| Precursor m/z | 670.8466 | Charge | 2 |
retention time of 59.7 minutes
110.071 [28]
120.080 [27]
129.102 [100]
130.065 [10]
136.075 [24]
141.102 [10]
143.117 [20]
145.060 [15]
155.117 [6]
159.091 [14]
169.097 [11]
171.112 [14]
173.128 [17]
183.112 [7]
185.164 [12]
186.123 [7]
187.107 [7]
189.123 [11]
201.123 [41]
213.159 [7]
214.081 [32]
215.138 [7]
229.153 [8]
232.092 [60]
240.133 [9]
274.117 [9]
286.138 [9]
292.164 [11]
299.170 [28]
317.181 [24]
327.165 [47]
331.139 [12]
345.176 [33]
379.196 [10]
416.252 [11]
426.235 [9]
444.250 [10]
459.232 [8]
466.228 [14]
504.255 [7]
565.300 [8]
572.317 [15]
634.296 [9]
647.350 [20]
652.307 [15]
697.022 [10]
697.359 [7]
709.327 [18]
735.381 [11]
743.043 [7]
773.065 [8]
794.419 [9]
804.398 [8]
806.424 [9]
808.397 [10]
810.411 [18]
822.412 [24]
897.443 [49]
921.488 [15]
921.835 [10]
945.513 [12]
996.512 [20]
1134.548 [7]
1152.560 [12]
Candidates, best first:
1. SGSLVSYKSWGIG [99%]
Modified residues: none | Monoisotopic mass: 1339.6772 Da | Mass error: +1.1 ppm | Explained intensity: 42% | Bonds covered: 7 of 12 | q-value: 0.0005 | Protein: Lithostathine-1-alpha (REG1A, P05451) | Position in protein: 115-127 | Taxon: Homo sapiens | Observed mass: 1339.679 Da | Residues whose order the peaks leave open: S1-G2, K8-G11, I12-G13
Explained peaks: 136.08 = imm Y | 145.06 = b(2) | 159.09 = imm W | 171.11 = y(2)-H2O | 189.12 = y(2) | 214.08 = b(3)-H2O | 232.09 = b(3) | 317.18 = a(4) | 327.17 = b(4)-H2O | 331.14 = int(SWG) | 345.18 = b(4) | 379.20 = int(SYK) | 426.24 = b(5)-H2O | 459.23 = int(KSWG) | 466.23 = int(SYKS) | 647.35 = y(6) | 810.41 = y(7) | 897.44 = y(8) | 996.51 = y(9) | 1134.55 = b(11)-H2O | 1152.56 = b(11)

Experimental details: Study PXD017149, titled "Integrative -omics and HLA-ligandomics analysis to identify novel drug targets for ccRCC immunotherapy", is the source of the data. Species sampled: Homo sapiens. The peptides were measured without protease digestion. Fragmentation by HCD; spectra measured on LTQ Orbitrap.